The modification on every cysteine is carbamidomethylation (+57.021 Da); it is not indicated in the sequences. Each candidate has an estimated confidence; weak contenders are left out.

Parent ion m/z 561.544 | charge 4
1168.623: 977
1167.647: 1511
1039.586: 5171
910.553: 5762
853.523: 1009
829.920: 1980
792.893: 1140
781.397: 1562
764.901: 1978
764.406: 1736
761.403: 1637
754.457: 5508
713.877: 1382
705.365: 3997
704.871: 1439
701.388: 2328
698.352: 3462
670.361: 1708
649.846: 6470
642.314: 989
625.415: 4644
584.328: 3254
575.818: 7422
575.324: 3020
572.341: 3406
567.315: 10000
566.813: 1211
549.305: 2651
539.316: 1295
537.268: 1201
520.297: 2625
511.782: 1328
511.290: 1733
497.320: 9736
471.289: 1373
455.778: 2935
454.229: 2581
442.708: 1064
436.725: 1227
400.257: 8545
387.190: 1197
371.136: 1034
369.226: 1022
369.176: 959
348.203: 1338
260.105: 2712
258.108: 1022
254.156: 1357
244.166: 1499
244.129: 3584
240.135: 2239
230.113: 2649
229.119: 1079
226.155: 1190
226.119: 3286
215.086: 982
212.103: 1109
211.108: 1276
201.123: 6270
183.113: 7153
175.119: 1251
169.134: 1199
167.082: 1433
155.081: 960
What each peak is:
- y2 +PK, 244.166
- y4 +PR, 497.320
- y5 +K, 625.415
- y6 +E, 754.457
- y7 +V, 853.523
- y8 +G, 910.553
- y8^2, 455.778
- y9 +E, 1039.586
- y9^2, 520.297
- y10 +Q, 1167.647
- y10^2, 584.328
- y11^2 +M, 649.846
- y12^2 +Q, 713.877
- y13^2 +T, 764.406
- y14^2 +M, 829.920
- b2 +EV, 229.119
- y2-H2O, 226.155
- y9-H2O^2, 511.290
- y9-NH3^2, 511.782
- y10-H2O^2, 575.324
- y10-NH3^2, 575.818
- y12-H2O^2, 704.871
- b2-H2O, 211.108
- b4-H2O, 454.229
- b5-H2O, 567.315
- b6-H2O, 698.352
- a2, 201.123
- internal TQ-H2O, 212.103
- internal TQ, 230.113
- internal DK, 244.129
- internal QE, 258.108
- internal QM, 260.105
- y13^2+i, 764.901
Assignment: EVDKIMTQMQEGVEKPRPK - 99%
Modified residues: none
Calculated monoisotopic mass: 2242.1450 Da
Explained intensity: 64%
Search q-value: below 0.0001
From protein: Transcription termination/antitermination protein NusG (nusG, Q1LI15)
Protein's organism: Cupriavidus metallidurans
Neutral mass: 2242.147 Da
Order not shown by the fragments: E1-V2, D3-I5, P16-R17, P18-K19

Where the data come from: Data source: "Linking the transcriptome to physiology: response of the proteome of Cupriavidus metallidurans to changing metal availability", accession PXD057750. organism=Cupriavidus metallidurans CH34. The sample: medium: Tris-buffered mineral salt medium with sodium gluconate. Enzyme used for proteolysis: trypsin. The instrument in this experiment was Orbitrap Exploris 480; ions were fragmented by HCD.